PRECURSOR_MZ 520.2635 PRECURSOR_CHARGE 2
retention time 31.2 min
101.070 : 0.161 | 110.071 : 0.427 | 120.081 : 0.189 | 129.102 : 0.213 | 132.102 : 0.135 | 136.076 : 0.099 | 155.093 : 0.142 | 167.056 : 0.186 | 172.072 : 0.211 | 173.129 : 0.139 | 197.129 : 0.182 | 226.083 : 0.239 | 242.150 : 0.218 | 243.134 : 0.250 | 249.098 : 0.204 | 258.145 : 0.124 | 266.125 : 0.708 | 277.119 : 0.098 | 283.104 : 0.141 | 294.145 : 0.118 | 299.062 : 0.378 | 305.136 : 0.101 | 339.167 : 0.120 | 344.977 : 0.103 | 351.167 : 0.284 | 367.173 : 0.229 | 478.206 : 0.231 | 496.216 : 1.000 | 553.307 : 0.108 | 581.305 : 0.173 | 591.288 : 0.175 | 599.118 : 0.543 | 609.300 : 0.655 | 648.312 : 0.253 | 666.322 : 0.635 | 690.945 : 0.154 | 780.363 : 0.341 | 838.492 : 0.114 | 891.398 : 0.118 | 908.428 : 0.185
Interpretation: HQTELGNQL
Probability: 99%
PTMs: none
Formula: C43H70N14O16
Matched intensity: 63%
Bonds covered: 7 of 8
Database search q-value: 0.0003
From protein: Serine/threonine-protein kinase TAO2 (TAOK2, Q9UL54)
Position in protein: 710-718
Species: Homo sapiens
Observed mass: 1038.512 Da
Order taken from the database: H1-Q2
Fragment assignments: 132.102 (y1), 266.125 (b2), 367.173 (b3), 496.216 (b4), 609.300 (b5), 666.322 (b6), 780.363 (b7), 908.428 (b8), 242.150 (y2-H2O), 243.134 (y2-NH3), 249.098 (b2-NH3), 478.206 (b4-H2O), 591.288 (b5-H2O), 648.312 (b6-H2O), 891.398 (b8-NH3), 581.305 (a5), 172.072 (internal GN), 101.070 (Imm-Q), 110.071 (Imm-H)

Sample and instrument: The biological material was derived from Homo sapiens. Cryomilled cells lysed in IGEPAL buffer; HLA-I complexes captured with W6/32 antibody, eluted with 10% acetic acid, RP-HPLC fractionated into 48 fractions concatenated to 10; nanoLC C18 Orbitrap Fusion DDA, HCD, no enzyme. Undigested sample; no protease applied. Analysis was carried out on Orbitrap Fusion.